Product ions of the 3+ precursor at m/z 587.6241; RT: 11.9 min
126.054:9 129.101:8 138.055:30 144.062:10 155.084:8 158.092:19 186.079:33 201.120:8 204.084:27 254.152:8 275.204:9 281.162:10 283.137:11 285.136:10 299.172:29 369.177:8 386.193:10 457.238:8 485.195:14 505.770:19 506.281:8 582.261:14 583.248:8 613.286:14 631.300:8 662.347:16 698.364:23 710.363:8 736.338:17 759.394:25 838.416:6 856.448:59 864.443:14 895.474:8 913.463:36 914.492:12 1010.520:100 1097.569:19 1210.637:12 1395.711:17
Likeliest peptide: NALSPGPPGQSDKK, carrying O-linked sugar of composition HexNAc1Hex1 (+365.132 Da) at an undetermined site
Estimated confidence: high, 90%
Neutral mass: 1759.850 Da
Peak annotations: y1-H2O 129.101, HexNAc fragment oxonium 138.055, a2 158.092, HexNAc-H2O oxonium 186.079, internal-LS 201.120, HexNAc oxonium 204.084, y2 275.204, b3-H2O 281.162, internal-PGQ 283.137, b3 299.172, b4-NH3 369.177, y9++ 457.238, internal-PGQSD 485.195, y10++ 505.770, y6 662.347, Y0++ 698.364, y7 759.394, y8 856.448, y9-H2O 895.474, y9 913.463, y10 1010.520, y11 1097.569, y12 1210.637, Y0 1395.711

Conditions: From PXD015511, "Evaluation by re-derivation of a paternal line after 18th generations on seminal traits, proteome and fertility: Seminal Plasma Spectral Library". The sample is from Oryctolagus cuniculus. Sample conditions: strain: paternal line R; material: seminal plasma; extract: 1D SDS-PAGE gel slices, in-gel trypsin digest. The proteins underwent trypsin digestion. Note that the instrument was TripleTOF 5600.